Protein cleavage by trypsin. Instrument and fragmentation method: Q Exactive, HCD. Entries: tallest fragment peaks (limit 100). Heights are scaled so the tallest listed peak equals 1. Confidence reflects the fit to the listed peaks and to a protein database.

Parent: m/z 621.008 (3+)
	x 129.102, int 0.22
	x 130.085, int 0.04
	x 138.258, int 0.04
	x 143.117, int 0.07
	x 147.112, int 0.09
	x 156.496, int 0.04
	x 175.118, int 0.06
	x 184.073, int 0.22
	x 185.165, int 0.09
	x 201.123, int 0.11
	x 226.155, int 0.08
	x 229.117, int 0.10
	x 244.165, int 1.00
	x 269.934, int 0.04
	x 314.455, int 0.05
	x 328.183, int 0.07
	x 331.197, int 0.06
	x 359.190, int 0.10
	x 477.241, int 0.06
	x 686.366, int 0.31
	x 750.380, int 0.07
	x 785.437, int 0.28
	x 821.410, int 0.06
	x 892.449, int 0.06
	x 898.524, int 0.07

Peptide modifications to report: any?
No modification to report.

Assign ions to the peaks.
y1-18 (129.10), y1-17 (130.09), y1 (147.11), internal-LD-28 (201.12), y2-18 (226.16), internal-LD (229.12), y2 (244.17), internal-LVD (328.18), y3 (359.19), y6 (686.37), b7 (750.38), y7 (785.44), b8 (821.41), b9 (892.45), y8 (898.52)

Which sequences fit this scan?
- FGFGILDAAALVDIVDPK	very high